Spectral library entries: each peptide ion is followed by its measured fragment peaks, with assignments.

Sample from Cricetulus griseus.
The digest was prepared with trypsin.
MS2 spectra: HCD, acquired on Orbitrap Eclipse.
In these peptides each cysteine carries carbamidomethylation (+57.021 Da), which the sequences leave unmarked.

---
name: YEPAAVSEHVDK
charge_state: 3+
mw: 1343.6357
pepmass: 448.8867
moz: [120.0809,129.1024,130.0864,136.0759,141.1024,147.1130,169.0974,172.1083,175.1192,181.6259,185.0923,200.1397,211.1080,213.0873,216.0982,218.1503,231.0979,239.1143,240.1347,265.1187,267.1092,275.1257,285.1351,289.1623,293.1136,301.1300,312.6562,321.6617,331.2345,351.5179,359.2044,363.0252,392.2040,392.6806,422.1924,426.2158,428.1916,434.1963,436.8637,440.2620,442.8669,443.5542,461.2107,470.7008,482.7579,484.6980,513.2787,523.2430,526.3101,526.7734,539.7799,543.3094,559.7768,561.3255,568.2900,590.2982,617.2452,675.3674,686.3440,714.3417,783.3984,813.4101,884.4475,955.4835]
rel_int: [100,88,31,73,20,48,31,18,33,9,15,10,42,21,10,27,10,9,19,43,11,10,21,26,14,9,14,23,17,14,48,10,20,10,27,10,23,19,16,12,57,13,10,12,14,10,15,12,11,15,20,16,12,15,42,9,11,21,12,20,22,12,21,19]
ann: [null,"y1-H2O","y1-NH3","immonium Y",null,"y1",null,null,null,null,null,null,null,null,null,null,null,null,"internal PAA","a2",null,null,null,null,"b2",null,null,null,null,"y10^3+",null,null,null,null,null,null,null,null,null,null,null,null,null,null,null,null,null,null,null,"y10^2+",null,null,null,null,null,null,null,null,null,"y6",null,"y7","y8","y9"]
Probability: 99%

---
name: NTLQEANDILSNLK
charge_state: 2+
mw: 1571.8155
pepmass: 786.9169
moz: [136.0759,143.0817,147.1130,171.0767,175.1192,181.6261,187.1445,188.1033,198.0877,199.1080,201.1237,215.1395,216.0983,225.1239,227.1031,241.0824,242.1505,258.1091,259.0931,260.1975,283.1772,284.1612,285.1566,298.1770,301.1881,311.1722,312.1561,329.1830,346.2097,371.1936,374.2410,439.2309,440.2162,457.2421,461.2732,541.1906,574.3579,586.2847,611.3064,611.8071,613.8243,618.3414,623.3325,662.3546,687.4413,743.2758,743.4431,774.4310,802.4687,845.4681,852.5325,916.5123,923.3084,987.5496,994.3451,1098.5793,1116.5918,1153.5483,1209.6169,1222.6050,1226.6403,1227.6274,1244.6499,1357.7347]
rel_int: [10,8,14,14,14,9,8,34,26,6,6,7,88,7,10,14,23,13,15,11,13,8,6,6,10,39,7,34,8,10,17,6,6,11,56,7,44,12,12,13,16,9,7,6,19,7,8,11,21,12,6,45,6,79,9,14,100,6,6,8,13,49,71,25]
ann: [null,null,"y1",null,null,null,"internal TL-CO","a2","b2-H2O",null,"internal LS","internal TL","b2",null,null,null,"internal LQ","internal QE",null,"y2",null,null,null,null,"a3","b3-H2O","b3-NH3","b3",null,"internal LQE","y3","b4-H2O","b4-NH3","b4","y4",null,"y5","b5",null,null,"y11-H2O^2+",null,null,null,"y6",null,null,null,"y7",null,null,"y8",null,"y9",null,"y10-H2O","y10",null,null,null,"y11-H2O","y11-NH3","y11","y12"]
Probability: 99%